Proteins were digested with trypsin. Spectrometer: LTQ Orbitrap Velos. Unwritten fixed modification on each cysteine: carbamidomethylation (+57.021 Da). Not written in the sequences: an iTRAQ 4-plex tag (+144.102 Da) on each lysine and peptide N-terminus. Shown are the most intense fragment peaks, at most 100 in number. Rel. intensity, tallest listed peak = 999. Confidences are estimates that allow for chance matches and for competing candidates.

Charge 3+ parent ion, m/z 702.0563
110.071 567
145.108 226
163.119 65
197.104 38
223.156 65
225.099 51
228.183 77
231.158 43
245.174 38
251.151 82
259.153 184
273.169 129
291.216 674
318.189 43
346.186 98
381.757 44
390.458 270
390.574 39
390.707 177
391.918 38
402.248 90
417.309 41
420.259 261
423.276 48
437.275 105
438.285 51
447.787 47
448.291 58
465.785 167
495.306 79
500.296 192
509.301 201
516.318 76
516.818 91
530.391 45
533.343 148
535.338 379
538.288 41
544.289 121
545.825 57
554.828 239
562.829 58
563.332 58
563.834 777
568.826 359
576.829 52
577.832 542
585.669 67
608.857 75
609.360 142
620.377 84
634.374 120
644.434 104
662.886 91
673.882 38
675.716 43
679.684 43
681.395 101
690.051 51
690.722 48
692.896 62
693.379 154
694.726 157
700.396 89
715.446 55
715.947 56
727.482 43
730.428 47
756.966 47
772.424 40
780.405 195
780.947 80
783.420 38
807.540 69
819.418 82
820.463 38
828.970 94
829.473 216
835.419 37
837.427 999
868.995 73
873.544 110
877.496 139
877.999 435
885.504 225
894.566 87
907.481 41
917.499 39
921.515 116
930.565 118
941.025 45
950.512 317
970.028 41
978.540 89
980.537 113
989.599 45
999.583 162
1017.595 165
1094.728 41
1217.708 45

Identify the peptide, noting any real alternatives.
KLNTQGSHLGSCIEK, 99%

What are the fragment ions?
291.216 = y1; 420.259 = y2; 533.343 = y3; 693.379 = y4; 780.405 = y5; 390.707 = y5^2; 837.427 = y6; 950.512 = y7; 544.289 = y8^2; 417.309 = b1; 530.391 = b2; 644.434 = b3; 873.544 = b5; 437.275 = b5^2; 930.565 = b6; 465.785 = b6^2; 1017.595 = b7; 509.301 = b7^2; 577.832 = b8^2; 634.374 = b9^2; 662.886 = b10^2; 907.481 = b14^2; 402.248 = y2-18; 516.318 = y3-17; 819.418 = y6-18; 999.583 = b7-18; 500.296 = b7-18^2; 568.826 = b8-18^2; 989.599 = a7; 197.104 = int. SH-28; 223.156 = int. HL-28; 225.099 = int. SH; 251.151 = int. HL; 110.071 = imm(H); 145.108 = whole tag

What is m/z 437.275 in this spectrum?
The identity of the m/z 437.275 peak is b5^2: the first 5 residues (KLNTQ), charge 2+.